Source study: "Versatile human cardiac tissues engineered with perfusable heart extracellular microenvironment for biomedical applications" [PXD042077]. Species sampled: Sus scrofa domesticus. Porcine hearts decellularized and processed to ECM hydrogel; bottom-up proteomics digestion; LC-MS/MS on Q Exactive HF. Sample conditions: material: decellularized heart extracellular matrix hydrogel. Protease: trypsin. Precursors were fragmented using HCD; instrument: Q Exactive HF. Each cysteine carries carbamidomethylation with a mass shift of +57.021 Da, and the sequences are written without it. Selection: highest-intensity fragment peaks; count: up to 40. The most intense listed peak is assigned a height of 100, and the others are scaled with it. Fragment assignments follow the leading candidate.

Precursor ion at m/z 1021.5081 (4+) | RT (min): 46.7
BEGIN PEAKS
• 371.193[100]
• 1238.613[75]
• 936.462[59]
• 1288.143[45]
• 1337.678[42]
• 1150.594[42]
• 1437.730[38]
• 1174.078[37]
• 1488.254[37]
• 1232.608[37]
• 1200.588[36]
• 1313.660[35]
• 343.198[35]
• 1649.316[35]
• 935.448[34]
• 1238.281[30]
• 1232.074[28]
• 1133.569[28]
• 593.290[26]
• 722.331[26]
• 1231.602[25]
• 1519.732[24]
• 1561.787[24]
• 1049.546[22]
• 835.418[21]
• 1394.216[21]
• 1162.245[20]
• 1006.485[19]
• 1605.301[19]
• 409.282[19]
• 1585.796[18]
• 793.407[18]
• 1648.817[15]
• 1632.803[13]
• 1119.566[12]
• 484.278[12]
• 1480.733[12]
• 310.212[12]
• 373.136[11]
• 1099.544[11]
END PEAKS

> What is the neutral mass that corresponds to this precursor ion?
4082.003 Da, from (m/z − 1.00728) × 4.

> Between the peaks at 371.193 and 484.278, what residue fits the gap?
Observed 113.085, residue mass 113.084, matched to leucine or isoleucine (L/I).

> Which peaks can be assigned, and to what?
371.19 (b4), 1238.61 (y34 3+ M+1), 936.46 (y9), 1288.14 (y23 2+), 1337.68 (y24 2+), 1150.59 (y11), 1437.73 (y26 2+), 1174.08 (y21 2+), 1488.25 (y27 2+), 1200.59 (y33 3+), 1313.66 (y12), 343.20 (a4), 1649.32 (y30 2+ M+1), 1238.28 (y34 3+), 1133.57 (y11-NH3), 593.29 (y6), 722.33 (y7), 1231.60 (y22 2+), 1561.79 (y28 2+), 1049.55 (y10), 835.42 (y8), 1394.22 (y25 2+), 1162.25 (y32 3+), 1605.30 (y29 2+), 1585.80 (y15), 793.41 (y15 2+), 1648.82 (y30 2+), 484.28 (b5), 1099.54 (y30 3+)

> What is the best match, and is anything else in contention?
DAAIIDSTSSFTSLVLDNVNRYDSGKYTLTLENSSGTK
Conf.: 0.99

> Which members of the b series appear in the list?
b4 and b5.

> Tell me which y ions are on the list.
y6, y7, y8, y9, y10, y11, y12, y15, y21, y22, y23, y24, y25, y26, y27, y28, y29, y30, y32, y33 and y34.

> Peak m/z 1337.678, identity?
m/z: 1337.678 | Ion: y24 2+ | Description: the last 24 residues (VLDNVNRYDSGKYTLTLENSSGTK), charge 2+